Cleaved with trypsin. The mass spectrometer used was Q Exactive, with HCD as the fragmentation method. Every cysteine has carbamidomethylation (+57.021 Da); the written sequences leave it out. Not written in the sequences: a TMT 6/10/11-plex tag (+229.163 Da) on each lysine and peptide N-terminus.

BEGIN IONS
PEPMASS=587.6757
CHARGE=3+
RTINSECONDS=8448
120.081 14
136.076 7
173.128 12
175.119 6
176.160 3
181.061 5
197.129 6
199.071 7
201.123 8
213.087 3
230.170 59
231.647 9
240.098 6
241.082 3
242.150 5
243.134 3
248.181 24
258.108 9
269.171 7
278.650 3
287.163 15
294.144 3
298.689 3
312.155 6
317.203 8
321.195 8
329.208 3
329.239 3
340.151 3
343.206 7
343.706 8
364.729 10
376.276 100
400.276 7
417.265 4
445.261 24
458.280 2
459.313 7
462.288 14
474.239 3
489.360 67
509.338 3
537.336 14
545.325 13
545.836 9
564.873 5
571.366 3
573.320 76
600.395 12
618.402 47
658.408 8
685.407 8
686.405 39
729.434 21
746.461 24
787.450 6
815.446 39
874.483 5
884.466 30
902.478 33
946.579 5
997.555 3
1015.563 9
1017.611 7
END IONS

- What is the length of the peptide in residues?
  A total of 11 residues.

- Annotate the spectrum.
  y1 at 376.276, y2 at 489.360, y3 at 618.402, y4 at 746.461, y6 at 946.579, b1 at 317.203, b2 at 445.261, b3 at 573.320, b4 at 686.405, b5 at 815.446, b6 at 902.478, b7 at 1015.563, y3-18 at 600.395, y4-17 at 729.434, y4-18(2+) at 364.729, b6-18 at 884.466, b7-18 at 997.555, a2 at 417.265, a3 at 545.325, a4 at 658.408, a5 at 787.450, a6 at 874.483, internal SL-28 at 173.128, internal SL at 201.123, internal QE-18 at 240.098, internal QL at 242.150, internal LE at 243.134, internal QE at 258.108, whole tag at 230.170

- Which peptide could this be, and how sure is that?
  SQQLESLQEIK (prob. 99%)

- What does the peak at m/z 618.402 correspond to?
  That peak, m/z 618.402, is y3: the last 3 residues (EIK), charge 1+.

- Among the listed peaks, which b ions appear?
  b1, b2, b3, b4, b5, b6 and b7.